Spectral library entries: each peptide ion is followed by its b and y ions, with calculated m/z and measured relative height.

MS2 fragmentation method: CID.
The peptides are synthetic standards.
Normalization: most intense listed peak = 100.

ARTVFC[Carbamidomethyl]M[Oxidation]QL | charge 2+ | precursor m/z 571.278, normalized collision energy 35
228.1455	6	b2
260.1605	5	y2
329.1932	2	b3
407.1959	14	y3
428.2616	35	b4
441.7017	12	b7++
505.7310	100	b8++
575.3300	17	b5
714.2949	21	y5
735.3607	27	b6
813.3633	1	y6
882.3961	17	b7
914.4110	8	y7
1010.4547	6	b8

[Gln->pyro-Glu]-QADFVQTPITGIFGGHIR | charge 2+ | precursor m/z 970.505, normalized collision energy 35
425.2619	1	y3
445.1718	19	b4
482.2834	3	y4
539.3049	8	y5
544.2402	14	b5
584.3353	5	y11++
634.8591	3	y12++
672.2988	2	b6
686.3733	21	y6
698.8884	3	y13++
748.4226	5	y14++
773.3464	30	b7
799.4573	4	y7
821.9568	11	y15++
856.4788	20	y8
879.4703	1	y16++
914.9888	2	y17++
957.5265	19	y9
1070.6106	3	y10
1084.5310	1	b10
1167.6633	100	y11
1254.6365	1	b12
1268.7109	31	y12
1396.7695	12	y13
1495.8380	1	y14
1652.8068	1	b16
1765.8907	3	b17

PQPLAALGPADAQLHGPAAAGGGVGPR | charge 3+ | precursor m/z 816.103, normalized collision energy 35
436.2554	1	b4
507.2926	3	b5
552.2889	2	y13++
578.3297	3	b6
670.3631	1	y8
672.8602	2	y15++
691.4138	11	b7
708.3787	6	y16++
741.4002	45	y9
748.4352	6	b8
765.8922	1	y17++
769.4097	3	b16++
801.4108	3	y18++
849.9371	21	y19++
878.4479	46	y20++
888.9732	1	b19++
909.4901	4	y11
924.4918	2	b20++
934.9899	13	y21++
953.0025	1	b21++
966.5115	4	y12
970.5085	16	y22++
1006.0270	7	y23++
1031.5520	2	b11
1062.5691	3	y24++
1102.5891	2	b12
1103.5704	3	y13
1111.0955	100	y25++
1175.1248	1	y26++

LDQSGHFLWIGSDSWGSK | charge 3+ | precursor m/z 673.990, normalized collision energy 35
229.1183	1	b2
291.1663	2	y3
412.1827	2	y8++
449.7245	3	b8++
468.7247	10	y9++
477.2456	3	y4
542.7642	51	b9++
561.7643	12	y10++
564.2776	6	y5
599.3062	80	b10++
618.3064	3	y11++
627.8170	24	b11++
638.2892	4	b6
679.3046	2	y6
691.8406	3	y12++
728.8464	5	b13++
760.3701	1	y13++
766.3366	20	y7
772.3624	3	b14++
785.3577	2	b7
788.8808	1	y14++
823.3581	100	y8
832.3968	6	y15++
865.4021	4	b15++
893.9128	2	b16++
896.4261	10	y16++
898.4418	10	b8
936.4421	16	y9
937.4288	11	b17++
953.9396	2	y17++
1084.5210	25	b9
1122.5215	4	y10
1197.6051	2	b10

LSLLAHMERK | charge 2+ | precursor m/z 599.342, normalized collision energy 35
201.1234	3	b2
303.2139	21	y2
314.2074	19	b3
350.6816	7	y5++
383.7177	2	b7++
386.2001	10	y6++
427.2915	7	b4
432.2565	13	y3
442.7422	45	y7++
448.2390	1	b8++
498.3286	13	b5
499.2842	56	y8++
526.2895	39	b9++
542.8002	49	y9++
563.2970	45	y4
635.3875	19	b6
700.3559	100	y5
766.4280	11	b7
771.3930	90	y6
884.4771	26	y7
895.4706	25	b8
997.5612	7	y8
1051.5717	8	b9
1084.5931	1	y9

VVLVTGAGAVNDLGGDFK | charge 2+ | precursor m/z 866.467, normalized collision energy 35
294.1812	12	y2
312.2282	16	b3
409.2082	3	y3
411.2966	13	b4
466.2296	10	y4
482.7404	10	y9++
512.3442	12	b5
523.2511	43	y5
569.3657	8	b6
610.7990	1	y13++
636.3351	27	y6
640.4028	31	b7
661.3228	10	y14++
697.4243	21	b8
710.8570	26	y15++
751.3621	19	y7
767.3990	35	y16++
768.4614	48	b9
816.9332	3	y17++
964.4734	64	y9
981.5728	9	b11
1035.5105	36	y10
1092.5320	100	y11
1096.5997	9	b12
1163.5691	27	y12
1209.6837	17	b13
1220.5906	61	y13
1266.7052	6	b14
1321.6383	55	y14
1323.7267	5	b15
1420.7067	10	y15
1438.7537	12	b16
1533.7908	3	y16
1585.8220	6	b17

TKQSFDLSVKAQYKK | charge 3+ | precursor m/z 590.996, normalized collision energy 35
230.1499	16	b2
358.2085	9	b3
383.2345	3	y6++
432.7687	1	y7++
438.2711	3	y3
445.2405	3	b4
476.2847	4	y8++
503.7638	1	b9++
532.8268	37	y9++
566.3297	3	y4
567.8113	4	b10++
637.3668	13	y5
663.8745	7	y11++
667.3591	3	b12++
707.3359	100	b6
748.8908	7	b13++
765.4617	11	y6
771.4197	92	y13++
812.9383	25	b14++
820.4199	3	b7
864.5302	3	y7
907.4520	3	b8
951.5622	4	y8
1006.5204	5	b9
1064.6462	1	y9

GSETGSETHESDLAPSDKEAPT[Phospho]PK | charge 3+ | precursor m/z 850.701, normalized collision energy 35
244.1656	3	y2
261.6198	1	y4++
274.1034	1	b3
297.1384	1	y5++
361.6597	3	y6++
375.1510	3	b4
425.1796	10	y3
432.1725	2	b5
443.6805	3	b9++
483.2206	3	y8++
508.2018	2	b10++
519.2045	9	b6
522.2324	8	y4
526.7366	19	y9++
551.7178	4	b11++
575.2630	46	y10++
593.2695	9	y5
609.2313	5	b12++
610.7816	9	y11++
648.2471	11	b7
665.7733	5	b13++
667.3236	15	y12++
701.2919	6	b14++
722.3121	10	y6
724.8371	3	y13++
749.2948	14	b8
749.8182	21	b15++
768.3531	13	y14++
793.3343	10	b16++
832.8744	100	y15++
886.3537	4	b9
901.4038	7	y16++
914.8952	2	b18++
951.9277	10	y17++
965.4340	3	y8
979.4165	4	b19++
1014.9351	7	b20++
1015.3963	8	b10
1016.4490	8	y18++
1052.4659	6	y9
1059.9650	14	y19++
1063.4614	3	b21++
1088.4757	25	y20++
1102.4283	3	b11
1138.9995	10	y21++
1149.5188	36	y10
1153.9685	5	b22++
1202.4949	2	b23++
1217.4553	12	b12
1220.5559	7	y11
1247.0369	4	y23++
1330.5393	5	b13
1333.6399	3	y12
1401.5764	24	b14
1535.6989	2	y14
1700.6882	1	b17

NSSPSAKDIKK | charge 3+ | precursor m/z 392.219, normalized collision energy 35
147.1128	7	y1
194.6496	8	y3++
202.0822	21	b2
252.1630	3	y4++
275.2078	1	y2
289.1143	3	b3
316.2105	5	y5++
336.6692	2	b7++
351.7291	7	y6++
386.1670	35	b4
395.2451	1	y7++
443.7715	63	y8++
450.7247	20	b9++
473.1991	9	b5
487.2875	100	y9++
503.3188	8	y4
514.7722	6	b10++
530.8035	91	y10++
631.4138	2	y5
900.4421	1	b9

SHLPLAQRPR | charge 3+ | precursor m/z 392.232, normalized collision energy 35
175.1190	1	y1
225.0982	39	b2
272.1717	2	y2
314.1879	2	y5++
338.1823	23	b3
370.7299	11	y6++
374.2110	3	b7++
419.2563	68	y7++
452.2616	2	b8++
475.7983	100	y8++
544.3278	2	y9++
548.3191	1	b5